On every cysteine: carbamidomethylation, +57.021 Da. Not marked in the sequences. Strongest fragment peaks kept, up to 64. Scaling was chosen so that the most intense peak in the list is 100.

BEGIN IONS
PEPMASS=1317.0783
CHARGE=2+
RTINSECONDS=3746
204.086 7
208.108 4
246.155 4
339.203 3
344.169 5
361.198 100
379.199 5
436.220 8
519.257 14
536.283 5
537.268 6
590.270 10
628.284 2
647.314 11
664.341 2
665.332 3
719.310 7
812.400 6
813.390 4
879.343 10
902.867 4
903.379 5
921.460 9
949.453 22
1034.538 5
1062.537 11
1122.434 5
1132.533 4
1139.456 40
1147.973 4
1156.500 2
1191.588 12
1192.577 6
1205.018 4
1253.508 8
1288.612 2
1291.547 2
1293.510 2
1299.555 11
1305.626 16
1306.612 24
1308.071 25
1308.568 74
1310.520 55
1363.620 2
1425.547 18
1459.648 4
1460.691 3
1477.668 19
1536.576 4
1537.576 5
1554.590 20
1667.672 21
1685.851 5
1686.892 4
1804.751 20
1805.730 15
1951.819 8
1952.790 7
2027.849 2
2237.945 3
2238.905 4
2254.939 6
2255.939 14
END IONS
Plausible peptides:
1. QPIGGTQFHLEDGNPYCENDWR, probability 99%
Monoisotopic mass: 2632.1401 Da
Error: +0.7 ppm
Bonds covered: 14 of 21
Protein's organism: Dreissena polymorpha
Precursor neutral mass: 2632.142 Da
Stretches of unproven order: Q1-I3, G5-Q7, P15-Y16, N19-D20, W21-R22
Fragment annotation:
361.198 → y2
1308.568 → parent-NH3++
1310.520 → y10
1139.456 → y8
1308.071 → parent-H2O++
1306.612 → b12-NH3
949.453 → b9-NH3
1667.672 → y13
1554.590 → y12
1804.751 → y14
1477.668 → b14-NH3
1425.547 → y11
1305.626 → b12-H2O
2255.939 → b20-NH3
1191.588 → b11-NH3
1062.537 → b10-NH3
879.343 → y6
590.270 → y4
1951.819 → y15
1253.508 → y9
436.220 → b5-NH3
719.310 → y5
812.400 → b8-NH3
537.268 → b6-NH3
2254.939 → b20-H2O
379.199 → b4-NH3
536.283 → b6-H2O
1537.576 → y12-NH3
1122.434 → y8-NH3
344.169 → y2-NH3
1147.973 → y19++
208.108 → b2-H2O
1536.576 → y12-H2O
902.867 → y14++
665.332 → b7-NH3
2237.945 → y18
339.203 → b3
1363.620 → b13-NH3
1293.510 → y10-NH3
664.341 → b7-H2O

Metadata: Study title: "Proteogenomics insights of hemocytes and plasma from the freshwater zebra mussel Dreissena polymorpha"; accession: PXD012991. Biological source: Dreissena polymorpha. The enzyme used for digestion was trypsin. For these measurements the instrument was Q Exactive.